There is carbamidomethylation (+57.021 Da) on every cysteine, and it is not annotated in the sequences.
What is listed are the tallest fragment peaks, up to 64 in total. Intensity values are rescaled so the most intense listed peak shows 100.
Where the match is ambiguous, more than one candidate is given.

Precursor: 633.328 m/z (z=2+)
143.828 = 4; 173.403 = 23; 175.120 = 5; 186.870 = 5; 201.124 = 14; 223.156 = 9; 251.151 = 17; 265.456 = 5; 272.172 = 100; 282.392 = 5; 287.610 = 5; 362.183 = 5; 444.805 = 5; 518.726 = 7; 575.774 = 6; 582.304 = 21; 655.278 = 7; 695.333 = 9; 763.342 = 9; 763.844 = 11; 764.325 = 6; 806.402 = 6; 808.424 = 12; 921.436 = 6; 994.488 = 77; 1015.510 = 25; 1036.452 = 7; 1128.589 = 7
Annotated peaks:
m/z 175.120: y1
m/z 223.156: a2
m/z 251.151: b2
m/z 272.172: y2
m/z 362.183: b3-H2O
m/z 695.333: b6
m/z 808.424: b7
m/z 994.488: b9
m/z 1015.510: y9
m/z 1128.589: y10
Assignment: HLESDILAN[Deamidated]PR [confident, 99%]
Modified residues: deamidation on N9 | Share of listed intensity explained: 64% | Cleavages seen: 6 of 10 | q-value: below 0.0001 | Species: Ferrimicrobium acidiphilum

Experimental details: The biological source of the sample is Ferrimicrobium acidiphilum DSM 19497. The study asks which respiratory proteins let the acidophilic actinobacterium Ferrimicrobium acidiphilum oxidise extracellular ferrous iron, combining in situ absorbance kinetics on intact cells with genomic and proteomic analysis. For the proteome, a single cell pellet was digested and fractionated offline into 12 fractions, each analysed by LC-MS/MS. Sample conditions: strain: DSM 19497; material: cells. For digestion, trypsin was used. Mass spectrometer: Orbitrap Fusion. Fragmentation method: HCD.